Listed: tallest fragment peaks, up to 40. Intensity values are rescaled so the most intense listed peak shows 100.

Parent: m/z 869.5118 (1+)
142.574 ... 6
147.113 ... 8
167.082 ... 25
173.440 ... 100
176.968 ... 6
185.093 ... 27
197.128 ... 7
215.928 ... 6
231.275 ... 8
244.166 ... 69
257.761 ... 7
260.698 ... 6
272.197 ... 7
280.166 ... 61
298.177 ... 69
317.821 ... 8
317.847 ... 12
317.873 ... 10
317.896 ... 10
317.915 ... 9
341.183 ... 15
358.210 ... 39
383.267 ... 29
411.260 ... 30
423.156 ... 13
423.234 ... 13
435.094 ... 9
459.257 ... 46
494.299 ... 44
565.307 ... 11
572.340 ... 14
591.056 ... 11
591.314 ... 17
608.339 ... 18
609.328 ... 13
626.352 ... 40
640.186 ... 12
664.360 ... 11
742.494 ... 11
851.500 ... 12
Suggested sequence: PSLLTNPK
Match confidence: 0.99
Other possibilities: none found
PTMs: none
Calculated mass: 868.5018 Da
Bonds covered: 6 of 7
Matched peaks: 244.166 = y2; 298.177 = b3; 459.257 = y4; 494.299 = b5-18; 626.352 = b6; 358.210 = y3; 411.260 = b4; 383.267 = a4; 185.093 = b2; 608.339 = b6-18; 572.340 = y5; 609.328 = b6-17; 851.500 = parent-18; 147.113 = y1

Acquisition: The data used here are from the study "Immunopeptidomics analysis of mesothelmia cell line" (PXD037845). The sample was prepared from Homo sapiens. Cryomilled cells lysed in IGEPAL buffer; HLA-I complexes captured with W6/32 antibody, eluted with 10% acetic acid, RP-HPLC fractionated into 48 fractions concatenated to 10; nanoLC C18 Orbitrap Fusion DDA, HCD, no enzyme. The peptides under study were measured in the absence of a protease digestion step. Data acquired on Orbitrap Fusion.